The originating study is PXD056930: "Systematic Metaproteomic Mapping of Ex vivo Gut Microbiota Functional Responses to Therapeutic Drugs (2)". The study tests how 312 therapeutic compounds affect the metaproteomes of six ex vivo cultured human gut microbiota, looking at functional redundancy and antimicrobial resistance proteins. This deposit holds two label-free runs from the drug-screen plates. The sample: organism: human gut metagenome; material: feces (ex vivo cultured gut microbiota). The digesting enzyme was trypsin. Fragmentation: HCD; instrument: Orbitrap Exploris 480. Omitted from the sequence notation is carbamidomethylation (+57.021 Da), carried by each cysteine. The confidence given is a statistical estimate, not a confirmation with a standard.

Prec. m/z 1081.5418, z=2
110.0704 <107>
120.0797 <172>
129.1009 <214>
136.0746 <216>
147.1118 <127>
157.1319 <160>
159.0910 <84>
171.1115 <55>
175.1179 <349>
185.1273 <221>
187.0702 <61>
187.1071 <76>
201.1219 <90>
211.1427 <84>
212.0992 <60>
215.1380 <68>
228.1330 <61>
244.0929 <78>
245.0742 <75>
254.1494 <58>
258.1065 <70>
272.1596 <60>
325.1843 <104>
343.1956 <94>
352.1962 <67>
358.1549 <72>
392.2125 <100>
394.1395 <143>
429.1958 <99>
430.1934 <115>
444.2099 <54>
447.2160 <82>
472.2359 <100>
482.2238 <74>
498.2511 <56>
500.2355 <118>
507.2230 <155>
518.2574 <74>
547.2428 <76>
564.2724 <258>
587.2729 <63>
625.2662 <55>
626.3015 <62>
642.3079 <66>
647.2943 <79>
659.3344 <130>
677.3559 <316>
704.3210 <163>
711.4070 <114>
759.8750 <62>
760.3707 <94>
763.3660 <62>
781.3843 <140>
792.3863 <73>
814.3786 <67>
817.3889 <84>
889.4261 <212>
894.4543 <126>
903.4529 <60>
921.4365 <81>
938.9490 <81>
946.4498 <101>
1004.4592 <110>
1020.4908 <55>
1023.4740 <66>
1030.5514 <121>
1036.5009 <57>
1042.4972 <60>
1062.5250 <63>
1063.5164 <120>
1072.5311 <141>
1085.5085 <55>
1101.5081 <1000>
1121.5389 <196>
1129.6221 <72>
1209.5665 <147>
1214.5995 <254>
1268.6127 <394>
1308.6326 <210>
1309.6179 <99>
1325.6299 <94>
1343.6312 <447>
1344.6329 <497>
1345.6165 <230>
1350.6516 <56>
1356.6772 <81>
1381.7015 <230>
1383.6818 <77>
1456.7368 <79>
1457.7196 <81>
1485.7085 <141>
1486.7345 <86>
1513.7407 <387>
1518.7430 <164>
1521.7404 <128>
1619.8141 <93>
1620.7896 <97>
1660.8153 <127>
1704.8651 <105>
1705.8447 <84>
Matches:
* VSDQLTHLFTVEDIPYER (prob. 0.99)
Modified residues: none
Chemical formula: C97H148N24O32
Share of listed intensity explained: 33%
Backbone bonds with an ion: 13 of 17
Measured neutral mass: 2161.069 Da
Order not shown by the fragments: V1-S2, D3-Q4, P15-E17
Matched peaks:
- 175.1179: y(1)
- 564.2724: y(4)
- 677.3559: y(5)
- 792.3863: y(6)
- 921.4365: y(7)
- 1020.4908: y(8)
- 1121.5389: y(9)
- 1268.6127: y(10)
- 1381.7015: y(11)
- 1518.7430: y(12)
- 759.8750: y(12)^2
- 1619.8141: y(13)
- 187.1071: b(2)
- 430.1934: b(4)
- 781.3843: b(7)
- 894.4543: b(8)
- 1485.7085: b(13)
- 547.2428: y(4)-NH3
- 659.3344: y(5)-H2O
- 626.3015: y(10)-NH3^2
- 1023.4740: y(17)-NH3^2
- 763.3660: b(7)-H2O
- 1457.7196: a(13)
- 1072.5311: parent-H2O^2
- 325.1843: int. QLT-H2O
- 343.1956: int. QLT
- 352.1962: int. LTH
- 110.0704: imm H
- 120.0797: imm F
- 136.0746: imm Y
- 760.3707: y(12)^2 13C